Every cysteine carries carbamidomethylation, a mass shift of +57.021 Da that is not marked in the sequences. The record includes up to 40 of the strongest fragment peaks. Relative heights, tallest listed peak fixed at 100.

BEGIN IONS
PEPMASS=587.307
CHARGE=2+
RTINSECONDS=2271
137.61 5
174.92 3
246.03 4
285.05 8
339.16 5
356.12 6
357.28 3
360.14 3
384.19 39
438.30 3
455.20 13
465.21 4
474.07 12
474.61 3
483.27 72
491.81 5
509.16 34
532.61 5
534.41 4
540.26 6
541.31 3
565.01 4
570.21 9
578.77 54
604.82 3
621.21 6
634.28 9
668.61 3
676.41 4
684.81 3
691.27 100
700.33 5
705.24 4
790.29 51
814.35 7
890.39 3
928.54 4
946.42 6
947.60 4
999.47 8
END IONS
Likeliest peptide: GVAGVVGCNNAR [0.99]
Modifications: only the fixed ones
Calculated monoisotopic mass: 1172.5720 Da
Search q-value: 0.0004
Source protein: Carbon monoxide dehydrogenase (dsmv_0559, S7UPC9)
Species: Desulfococcus multivorans
Observed mass: 1172.599 Da
Residues whose order the peaks leave open: G1-V2
What each peak is:
- 246.03: y2
- 285.05: b4
- 356.12: a5
- 360.14: y3
- 384.19: b5
- 455.20: a6
- 465.21: b6-H2O
- 474.07: y4
- 483.27: b6
- 509.16: y10++
- 540.26: b7
- 634.28: y5
- 691.27: y6
- 700.33: b8
- 790.29: y7
- 814.35: b9
- 946.42: y9
- 947.60: y9 iso1
- 999.47: b11

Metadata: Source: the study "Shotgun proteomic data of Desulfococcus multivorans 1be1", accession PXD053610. Biological source: Desulfococcus multivorans DSM 2059. Sample conditions: strain: 1be1 (DSM 2059); material: cells; extract: whole-cell lysate, tryptic digest (soluble proteins, shotgun). Proteolysis: trypsin. The instrument used was Bruker Daltonics amaZon series. Fragment masses are of low resolution, good to about 0.5 m/z.